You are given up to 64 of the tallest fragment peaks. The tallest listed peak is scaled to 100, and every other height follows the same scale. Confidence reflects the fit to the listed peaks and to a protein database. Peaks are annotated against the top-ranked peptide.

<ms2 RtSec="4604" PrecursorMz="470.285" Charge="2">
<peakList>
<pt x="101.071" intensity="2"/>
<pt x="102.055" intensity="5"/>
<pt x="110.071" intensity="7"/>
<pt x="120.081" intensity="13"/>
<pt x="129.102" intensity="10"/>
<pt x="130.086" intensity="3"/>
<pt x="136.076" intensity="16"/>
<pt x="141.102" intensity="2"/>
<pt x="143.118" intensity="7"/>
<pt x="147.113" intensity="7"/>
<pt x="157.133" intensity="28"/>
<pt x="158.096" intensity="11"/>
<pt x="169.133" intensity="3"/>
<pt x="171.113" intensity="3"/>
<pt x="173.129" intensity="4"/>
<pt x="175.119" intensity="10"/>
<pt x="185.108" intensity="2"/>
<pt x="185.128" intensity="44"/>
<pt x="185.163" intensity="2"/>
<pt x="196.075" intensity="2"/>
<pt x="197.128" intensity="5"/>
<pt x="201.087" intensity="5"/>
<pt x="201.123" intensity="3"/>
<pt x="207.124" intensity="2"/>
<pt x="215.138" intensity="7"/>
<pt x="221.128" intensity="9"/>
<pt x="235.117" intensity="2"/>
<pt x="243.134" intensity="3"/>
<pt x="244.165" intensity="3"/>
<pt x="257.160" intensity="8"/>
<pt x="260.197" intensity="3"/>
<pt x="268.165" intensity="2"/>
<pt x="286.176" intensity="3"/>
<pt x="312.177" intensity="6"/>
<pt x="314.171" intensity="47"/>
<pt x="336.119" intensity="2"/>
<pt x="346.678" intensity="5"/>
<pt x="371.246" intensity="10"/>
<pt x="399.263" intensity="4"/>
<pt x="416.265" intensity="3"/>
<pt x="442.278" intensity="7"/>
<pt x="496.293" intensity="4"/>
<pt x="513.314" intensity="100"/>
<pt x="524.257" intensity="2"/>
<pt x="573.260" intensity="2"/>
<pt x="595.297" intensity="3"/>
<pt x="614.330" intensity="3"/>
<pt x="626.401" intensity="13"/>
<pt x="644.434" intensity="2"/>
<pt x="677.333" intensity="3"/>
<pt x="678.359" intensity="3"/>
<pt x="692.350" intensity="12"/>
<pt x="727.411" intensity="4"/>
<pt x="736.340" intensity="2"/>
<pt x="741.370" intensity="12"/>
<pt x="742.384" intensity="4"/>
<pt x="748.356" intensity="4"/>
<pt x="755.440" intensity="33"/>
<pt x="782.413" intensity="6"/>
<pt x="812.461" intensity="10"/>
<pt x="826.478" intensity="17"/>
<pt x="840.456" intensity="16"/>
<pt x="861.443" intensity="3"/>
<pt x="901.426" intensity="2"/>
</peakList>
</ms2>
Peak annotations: 175.119 is y1+ +R; 416.265 is y4+ +GLA; 513.314 is y5+ +P; 257.160 is y5++; 626.401 is y6+ +I; 755.440 is y7+ +E; 826.478 is y8+ +A; 185.128 is b2+ +LA; 314.171 is b3+ +E; 157.133 is a2+; 286.176 is a3+; 143.118 is internal-GL-CO; 171.113 is internal-GL; 201.087 is internal-AE; 215.138 is internal-EI-CO; 243.134 is internal-EI; 268.165 is internal-IPG; 102.055 is imm(E)
Potential peptides: {"LAEIPGLAR": "firm"}
Modifications: none
Theoretical neutral mass: 938.5549 Da
Explained intensity: 58%
Backbone bonds with an ion: 6 of 8
Neutral mass: 938.555 Da

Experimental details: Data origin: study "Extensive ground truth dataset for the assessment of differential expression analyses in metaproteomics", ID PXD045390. The protease here was trypsin. Instrument used: Orbitrap Exploris 480. Fragmentation used: HCD.